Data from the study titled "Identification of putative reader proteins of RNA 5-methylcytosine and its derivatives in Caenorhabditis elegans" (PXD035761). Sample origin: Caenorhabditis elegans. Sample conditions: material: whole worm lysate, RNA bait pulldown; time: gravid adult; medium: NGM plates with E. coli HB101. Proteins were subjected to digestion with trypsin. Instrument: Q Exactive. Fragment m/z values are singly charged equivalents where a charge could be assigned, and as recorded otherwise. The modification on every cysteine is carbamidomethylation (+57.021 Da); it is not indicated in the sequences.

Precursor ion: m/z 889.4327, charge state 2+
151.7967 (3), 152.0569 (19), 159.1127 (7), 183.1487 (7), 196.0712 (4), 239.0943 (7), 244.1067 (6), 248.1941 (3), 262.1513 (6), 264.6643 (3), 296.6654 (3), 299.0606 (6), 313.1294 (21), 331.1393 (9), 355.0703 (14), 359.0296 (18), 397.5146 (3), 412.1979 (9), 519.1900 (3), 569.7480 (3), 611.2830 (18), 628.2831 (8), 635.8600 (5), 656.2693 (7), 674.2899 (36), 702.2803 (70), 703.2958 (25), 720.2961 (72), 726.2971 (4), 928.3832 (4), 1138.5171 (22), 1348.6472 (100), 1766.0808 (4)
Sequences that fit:
  GWSVPLPIMAN[Deamidated]SDFSR, probability 98%
Calculated monoisotopic mass: 1776.8505 Da
Intensity explained: 38%
From protein: Large ribosomal subunit protein uL4 (rpl-4, O02056)
Taxon: Caenorhabditis elegans
Order taken from the database: G1-W2, P5-L6, P7-I8, M9-A10, S12-F14, S15-R16
Ions assigned: 1348.6472 -> y(12), 1138.5171 -> y(10), 313.1294 -> b(3)-H2O, 611.2830 -> y(5), 331.1393 -> b(3), 412.1979 -> b(4)-H2O, 244.1067 -> b(2), 262.1513 -> y(2), 928.3832 -> y(8), 726.2971 -> y(6)